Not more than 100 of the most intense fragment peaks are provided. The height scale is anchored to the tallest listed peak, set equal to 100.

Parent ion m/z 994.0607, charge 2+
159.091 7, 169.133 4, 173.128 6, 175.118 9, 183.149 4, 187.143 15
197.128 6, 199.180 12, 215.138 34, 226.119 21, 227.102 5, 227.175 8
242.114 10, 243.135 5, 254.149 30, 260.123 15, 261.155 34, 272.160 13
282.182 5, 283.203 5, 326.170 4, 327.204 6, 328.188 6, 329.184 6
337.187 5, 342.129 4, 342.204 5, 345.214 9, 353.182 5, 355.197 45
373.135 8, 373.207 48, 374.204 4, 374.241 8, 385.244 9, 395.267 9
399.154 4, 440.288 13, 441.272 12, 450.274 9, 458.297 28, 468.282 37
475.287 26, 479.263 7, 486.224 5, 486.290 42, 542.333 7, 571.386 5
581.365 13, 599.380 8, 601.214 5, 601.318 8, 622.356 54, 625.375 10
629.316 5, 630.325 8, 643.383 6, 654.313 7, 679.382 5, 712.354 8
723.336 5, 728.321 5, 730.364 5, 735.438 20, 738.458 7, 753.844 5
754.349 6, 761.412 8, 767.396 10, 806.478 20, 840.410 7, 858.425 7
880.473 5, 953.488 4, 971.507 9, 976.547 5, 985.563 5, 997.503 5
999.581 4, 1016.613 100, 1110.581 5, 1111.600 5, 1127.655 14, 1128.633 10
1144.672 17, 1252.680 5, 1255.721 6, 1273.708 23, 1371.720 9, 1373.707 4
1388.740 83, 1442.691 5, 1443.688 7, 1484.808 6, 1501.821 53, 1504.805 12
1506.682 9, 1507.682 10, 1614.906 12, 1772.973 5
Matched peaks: 261.155 is y(2) +NK, 374.241 is y(3) +I, 475.287 is y(4) +T, 622.356 is y(5) +F, 735.438 is y(6) +I, 806.478 is y(7) +A, 1016.613 is y(9) +PL, 1144.672 is y(10) +Q, 1273.708 is y(11) +E, 1388.740 is y(12) +D, 1501.821 is y(13) +I, 1614.906 is y(14) +L, 1772.973 is y(16) +GT, 215.138 is b(2) +IT, 272.160 is b(3) +G, 373.207 is b(4) +T, 486.290 is b(5) +L, 599.380 is b(6) +I, 971.507 is b(9) +DEQ, 1252.680 is b(12) +PLA, 999.581 is y(9)-NH3, 1127.655 is y(10)-NH3, 1371.720 is y(12)-NH3, 1484.808 is y(13)-NH3, 197.128 is b(2)-H2O, 254.149 is b(3)-H2O, 355.197 is b(4)-H2O, 468.282 is b(5)-H2O, 581.365 is b(6)-H2O, 953.488 is b(9)-H2O, 187.143 is a(2), 345.214 is a(4), 458.297 is a(5), 199.180 is internal LI-CO, 226.119 is internal QP, 227.175 is internal LI, 242.114 is internal TGT-H2O, 260.123 is internal TGT, 282.182 is internal PLA, 329.184 is internal TIN, 342.204 is internal LID, 373.135 is internal DEQ, 385.244 is internal GTLI, 395.267 is internal PLAI, 542.333 is internal PLAIF, 643.383 is internal PLAIFT
Possible identities:
* ITGTLIDEQPLAIFTINK: 0.99
Theoretical neutral mass: 1986.1037 Da; Precursor error: +1.6 ppm; Matched intensity: 73%; Bonds covered: 14 of 17; Precursor neutral mass: 1986.107 Da; Order taken from the database: I1-T2, P10-L11, N17-K18

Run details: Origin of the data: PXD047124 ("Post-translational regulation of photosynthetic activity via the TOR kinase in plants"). The origin of the sample is Nicotiana benthamiana. Sample details: material: leaf; treatment: biotin labelling; time: 2 h; extract: streptavidin enrichment of biotinylated proteins. Cleavage enzyme: trypsin. Recorded with HCD fragmentation (instrument: Q Exactive).